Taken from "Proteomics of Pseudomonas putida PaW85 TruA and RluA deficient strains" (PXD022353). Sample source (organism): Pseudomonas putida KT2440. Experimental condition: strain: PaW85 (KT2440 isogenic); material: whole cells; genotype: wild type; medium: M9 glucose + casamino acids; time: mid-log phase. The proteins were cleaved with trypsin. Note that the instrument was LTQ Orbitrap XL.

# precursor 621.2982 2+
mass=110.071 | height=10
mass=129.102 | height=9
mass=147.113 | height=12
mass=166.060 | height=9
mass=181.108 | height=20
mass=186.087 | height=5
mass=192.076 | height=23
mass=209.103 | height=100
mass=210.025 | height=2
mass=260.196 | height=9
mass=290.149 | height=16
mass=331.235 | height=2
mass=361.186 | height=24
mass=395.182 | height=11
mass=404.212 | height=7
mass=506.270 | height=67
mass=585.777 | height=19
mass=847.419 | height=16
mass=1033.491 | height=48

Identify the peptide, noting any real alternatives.
- AHWNSLEGAEK	high

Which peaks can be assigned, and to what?
y1 147.113, y4 404.212, y8 847.419, y9 1033.491, y10^2 585.777, b2 209.103, b3 395.182, y1-H2O 129.102, a2 181.108, imm H 110.071

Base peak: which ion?
The ion b2 accounts for m/z 209.103: the first 2 residues (AH), charge 1+.

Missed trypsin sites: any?
The peptide contains none.

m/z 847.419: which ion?
m/z 847.419 corresponds to y8, i.e. the last 8 residues (NSLEGAEK), charge 1+.

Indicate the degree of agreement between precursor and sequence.
Taking 621.2991 as the calculated m/z, the error equals -1.5 ppm.